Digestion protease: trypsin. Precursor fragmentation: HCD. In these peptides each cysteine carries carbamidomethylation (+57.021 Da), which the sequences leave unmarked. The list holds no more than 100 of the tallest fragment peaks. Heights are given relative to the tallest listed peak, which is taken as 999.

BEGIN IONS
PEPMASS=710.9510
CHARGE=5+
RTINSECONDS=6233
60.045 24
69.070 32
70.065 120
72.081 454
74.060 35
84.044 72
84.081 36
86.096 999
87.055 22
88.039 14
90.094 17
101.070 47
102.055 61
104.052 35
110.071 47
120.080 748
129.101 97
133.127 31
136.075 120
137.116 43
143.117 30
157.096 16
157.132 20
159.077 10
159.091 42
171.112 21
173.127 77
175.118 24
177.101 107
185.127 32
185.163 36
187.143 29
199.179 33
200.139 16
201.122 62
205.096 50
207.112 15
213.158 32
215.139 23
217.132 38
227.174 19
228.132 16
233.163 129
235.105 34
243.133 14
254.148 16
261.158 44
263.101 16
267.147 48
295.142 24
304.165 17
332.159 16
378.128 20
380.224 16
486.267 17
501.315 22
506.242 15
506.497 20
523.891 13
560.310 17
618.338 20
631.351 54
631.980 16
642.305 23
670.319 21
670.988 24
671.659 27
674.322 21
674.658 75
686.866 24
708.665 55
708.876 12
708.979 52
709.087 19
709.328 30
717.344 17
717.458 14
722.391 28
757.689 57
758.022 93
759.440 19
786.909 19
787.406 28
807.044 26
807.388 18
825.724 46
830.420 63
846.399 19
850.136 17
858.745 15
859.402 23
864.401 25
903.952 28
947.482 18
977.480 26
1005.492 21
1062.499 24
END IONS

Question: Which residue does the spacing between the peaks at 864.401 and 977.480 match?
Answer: It works out to 113.079, which fits leucine or isoleucine (L/I) (residue mass 113.084).

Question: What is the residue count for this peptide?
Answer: The peptide is 32 residues long.

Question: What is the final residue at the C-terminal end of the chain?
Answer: R, arginine.

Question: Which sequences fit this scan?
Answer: FISDKDASIVGFFDDSFSEAHSEFLKAASNLR (99%)

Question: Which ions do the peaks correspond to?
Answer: S immonium at 60.045 | V immonium at 72.081 | E-H2O immonium at 84.044 | K-NH3 immonium at 84.081 | L/I immonium at 86.096 | N immonium at 87.055 | D immonium at 88.039 | E immonium at 102.055 | H immonium at 110.071 | F immonium at 120.080 | int(VG-CO) at 129.101 | int(VG) at 157.096 | int(AS) at 159.077 | int(IS-CO) at 173.127 | y1 at 175.118 | int(GF-CO) at 177.101 | int(IV-CO) at 185.163 | int(KA) at 200.139 | int(IS) at 201.122 | int(GF) at 205.096 | int(SF-CO) at 207.112 | int(IV) at 213.158 | int(NL) at 228.132 | a2 at 233.163 | int(SF) at 235.105 | b2 at 261.158 | int(FD) at 263.101 | int(FF-CO) at 267.147 | int(FF) at 295.142 | int(VGF) at 304.165 | int(FDD) at 378.128 | y7^2 at 380.224 | y5 at 560.310 | y11^2 at 618.338 | y6 at 631.351 | y17^3 at 631.980 | y18^3 at 670.319 | y12^2 at 686.866 | y19^3 at 708.665 | y13^2 at 722.391 | y20^3 at 757.689 | y20^3 isotope at 758.022 | y7 at 759.440 | y14^2 at 786.909 | y14^2 isotope at 787.406 | y22^3 at 825.724 | y15^2 at 830.420 | b8-H2O at 846.399 | y23^3 at 858.745 | b8 at 864.401 | y16^2 at 903.952 | y17^2 at 947.482 | b9 at 977.480 | y19^2 at 1062.499

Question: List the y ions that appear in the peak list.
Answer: y1, y5, y6, y7, y11, y12, y13, y14, y15, y16, y17, y18, y19, y20, y22 and y23.

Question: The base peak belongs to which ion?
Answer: m/z 86.096 is labelled L/I immonium, which refers to the immonium ion of leucine or isoleucine.

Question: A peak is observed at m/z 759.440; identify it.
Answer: m/z 759.440 corresponds to y7, i.e. the last 7 residues (KAASNLR), charge 1+.